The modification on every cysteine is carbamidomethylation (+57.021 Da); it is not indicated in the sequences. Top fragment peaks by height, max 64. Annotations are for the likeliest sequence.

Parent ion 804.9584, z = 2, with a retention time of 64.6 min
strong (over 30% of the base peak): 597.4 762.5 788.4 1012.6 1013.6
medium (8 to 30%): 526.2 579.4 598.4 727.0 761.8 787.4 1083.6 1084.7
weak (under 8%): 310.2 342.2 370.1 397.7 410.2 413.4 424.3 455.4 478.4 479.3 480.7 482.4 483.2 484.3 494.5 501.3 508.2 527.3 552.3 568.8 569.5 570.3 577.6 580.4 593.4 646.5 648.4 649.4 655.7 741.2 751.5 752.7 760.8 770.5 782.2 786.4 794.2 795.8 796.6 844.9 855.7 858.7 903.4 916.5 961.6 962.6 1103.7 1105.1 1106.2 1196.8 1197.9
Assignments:
y6: 648.4
y7 +L: 761.8
y8 +P: 858.7
y10 +PG: 1012.6
y11 +A: 1083.6
y12 +L: 1196.8
b5: 342.2
b6 +A: 413.4
b7 +L: 526.2
b8 +A: 597.4
b10 +PG: 751.5
b12 +PL: 961.6
b7-H2O: 508.2
b8-H2O: 579.4
b7 iso1: 527.3
b8-H2O iso1: 580.4
b8 iso1: 598.4
b12 iso1: 962.6
y10 iso1: 1013.6
y11 iso1: 1084.7
y12 iso1: 1197.9
Proposed sequence: AAAAGALAPGPLPDLAAR[Label:13C(6)] (0.90)
Modified residues: a heavy SILAC label on R18
Formula: C65[13C]6H119N21O21
Calculated mass: 1607.9091 Da
Precursor error: -4.2 ppm
Matched intensity: 63%
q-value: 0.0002
Taxon: Mus musculus
Residues the ladder does not order: A1-G5, P9-G10, P13-R18

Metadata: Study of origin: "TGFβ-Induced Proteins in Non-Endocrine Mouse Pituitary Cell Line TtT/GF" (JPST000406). Sample organism: Mus musculus. Sample details: strain: TtT/GF; material: cultured cells; silac mix: vehicle (light) and TGFβ (heavy); fraction: fraction 14. Protein digestion was performed with trypsin. The instrument in this experiment was LTQ Orbitrap. Low-resolution MS/MS; allow 0.5 m/z on fragment masses.